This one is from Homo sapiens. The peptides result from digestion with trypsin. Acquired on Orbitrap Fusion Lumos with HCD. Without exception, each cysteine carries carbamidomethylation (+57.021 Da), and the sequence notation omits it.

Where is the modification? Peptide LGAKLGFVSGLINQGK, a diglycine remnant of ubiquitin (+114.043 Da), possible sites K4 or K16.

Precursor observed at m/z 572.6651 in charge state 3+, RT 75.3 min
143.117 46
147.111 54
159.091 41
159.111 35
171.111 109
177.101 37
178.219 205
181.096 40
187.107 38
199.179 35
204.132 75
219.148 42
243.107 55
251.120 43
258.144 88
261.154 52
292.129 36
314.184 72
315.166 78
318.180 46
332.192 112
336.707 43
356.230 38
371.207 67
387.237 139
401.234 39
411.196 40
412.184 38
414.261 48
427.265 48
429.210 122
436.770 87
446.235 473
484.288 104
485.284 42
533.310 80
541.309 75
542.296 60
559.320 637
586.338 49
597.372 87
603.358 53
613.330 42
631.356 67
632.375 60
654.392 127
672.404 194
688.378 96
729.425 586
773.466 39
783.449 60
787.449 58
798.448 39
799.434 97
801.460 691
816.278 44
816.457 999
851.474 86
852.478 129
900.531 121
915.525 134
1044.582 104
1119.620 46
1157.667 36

site: K4 | peptide: LGAK[+114.0429]LGFVSGLINQGK. A fit to y5 at 559.320, b7 at 801.460 and y8 at 816.457 is obtained with K4 and not with K16.

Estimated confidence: high, 99%
Labelled peaks:
ion	m/z
y1	147.111
y2	204.132
y3	332.192
y4	446.235
y5	559.320
y6	672.404
y6++	336.707
y7	729.425
y8	816.457
y9	915.525
y11	1119.620
b2	171.111
b4	484.288
b5	597.372
b6	654.392
b7	801.460
b7++	401.234
b8	900.531
b10	1044.582
b11	1157.667
y2-NH3	187.107
y3-H2O	314.184
y3-NH3	315.166
y4-NH3	429.210
y5-NH3	542.296
y8-H2O	798.448
y8-NH3	799.434
b7-H2O	783.449
b9-H2O++	485.284
a2	143.117
a7	773.466
internal NQ	243.107
internal SGL	258.144
internal LGF	318.180
internal K[+114.0429]L	356.230
internal AK[+114.0429]L	427.265